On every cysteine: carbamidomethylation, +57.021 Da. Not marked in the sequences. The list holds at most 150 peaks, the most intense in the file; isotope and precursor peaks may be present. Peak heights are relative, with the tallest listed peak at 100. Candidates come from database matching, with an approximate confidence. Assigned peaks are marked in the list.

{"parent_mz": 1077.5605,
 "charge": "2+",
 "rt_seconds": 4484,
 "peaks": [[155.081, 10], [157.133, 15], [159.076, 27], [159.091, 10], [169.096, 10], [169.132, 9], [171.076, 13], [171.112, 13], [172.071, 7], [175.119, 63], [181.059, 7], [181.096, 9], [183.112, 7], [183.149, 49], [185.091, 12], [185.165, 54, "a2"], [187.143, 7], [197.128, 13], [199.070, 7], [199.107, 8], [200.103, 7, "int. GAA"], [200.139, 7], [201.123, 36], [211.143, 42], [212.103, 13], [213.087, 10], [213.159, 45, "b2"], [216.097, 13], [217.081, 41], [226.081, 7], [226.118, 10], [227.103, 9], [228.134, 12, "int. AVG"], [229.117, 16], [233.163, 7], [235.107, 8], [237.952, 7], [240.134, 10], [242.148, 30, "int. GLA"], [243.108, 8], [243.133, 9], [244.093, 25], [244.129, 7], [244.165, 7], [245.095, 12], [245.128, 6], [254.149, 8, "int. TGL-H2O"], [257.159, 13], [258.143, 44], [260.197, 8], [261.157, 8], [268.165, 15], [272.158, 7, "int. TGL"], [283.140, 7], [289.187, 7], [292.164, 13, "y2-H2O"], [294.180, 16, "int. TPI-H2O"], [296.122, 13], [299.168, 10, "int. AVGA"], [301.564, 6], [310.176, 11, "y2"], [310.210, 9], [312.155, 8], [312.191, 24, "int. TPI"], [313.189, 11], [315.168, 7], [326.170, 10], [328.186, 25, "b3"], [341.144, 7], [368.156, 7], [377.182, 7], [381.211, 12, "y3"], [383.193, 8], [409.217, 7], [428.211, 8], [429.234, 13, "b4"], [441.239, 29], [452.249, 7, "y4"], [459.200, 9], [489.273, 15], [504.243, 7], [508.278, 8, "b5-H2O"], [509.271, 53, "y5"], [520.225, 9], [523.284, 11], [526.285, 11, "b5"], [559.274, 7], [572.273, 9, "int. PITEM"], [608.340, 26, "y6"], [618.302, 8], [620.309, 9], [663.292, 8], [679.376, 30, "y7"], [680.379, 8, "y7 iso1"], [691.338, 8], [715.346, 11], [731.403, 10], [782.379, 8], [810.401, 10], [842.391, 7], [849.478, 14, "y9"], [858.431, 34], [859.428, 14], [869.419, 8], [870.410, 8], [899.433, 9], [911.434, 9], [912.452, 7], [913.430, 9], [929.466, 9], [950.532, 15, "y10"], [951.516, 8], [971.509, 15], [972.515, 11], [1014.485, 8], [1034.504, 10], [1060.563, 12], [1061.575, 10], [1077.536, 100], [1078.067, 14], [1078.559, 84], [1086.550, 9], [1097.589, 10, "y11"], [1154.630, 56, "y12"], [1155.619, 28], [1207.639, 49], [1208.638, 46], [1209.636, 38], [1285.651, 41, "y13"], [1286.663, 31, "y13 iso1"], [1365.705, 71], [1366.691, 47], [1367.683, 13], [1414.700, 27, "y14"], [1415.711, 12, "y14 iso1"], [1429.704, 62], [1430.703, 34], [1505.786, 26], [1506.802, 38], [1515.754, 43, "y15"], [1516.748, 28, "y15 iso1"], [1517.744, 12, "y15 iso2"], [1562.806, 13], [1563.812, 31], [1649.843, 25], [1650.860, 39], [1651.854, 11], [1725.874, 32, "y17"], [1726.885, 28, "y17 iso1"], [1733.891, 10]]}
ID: VIDTPITEMGFTGLAVGAAYK
P(correct): 0.99
Chemical formula: C98H156N22O30S
Calculated mass: 2153.1078 Da
Precursor error: -0.6 ppm
Protein match: Pyruvate dehydrogenase E1 component subunit beta (PTTT1_LOCUS12162, A0A8J9T1Q3)
Protein positions: 58-78
Order not fixed by the main ion series: V1-I2, G13-L14, Y20-K21

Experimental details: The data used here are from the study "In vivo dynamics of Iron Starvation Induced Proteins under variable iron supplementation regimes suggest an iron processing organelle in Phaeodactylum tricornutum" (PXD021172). The sample was taken from Phaeodactylum tricornutum. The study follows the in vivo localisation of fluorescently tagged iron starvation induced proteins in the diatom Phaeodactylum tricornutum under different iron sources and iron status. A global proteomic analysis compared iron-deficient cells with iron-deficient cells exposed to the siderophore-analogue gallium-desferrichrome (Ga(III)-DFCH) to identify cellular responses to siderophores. Sample conditions: material: cells. Peptides were produced with trypsin as the protease. Recorded on Q Exactive Plus.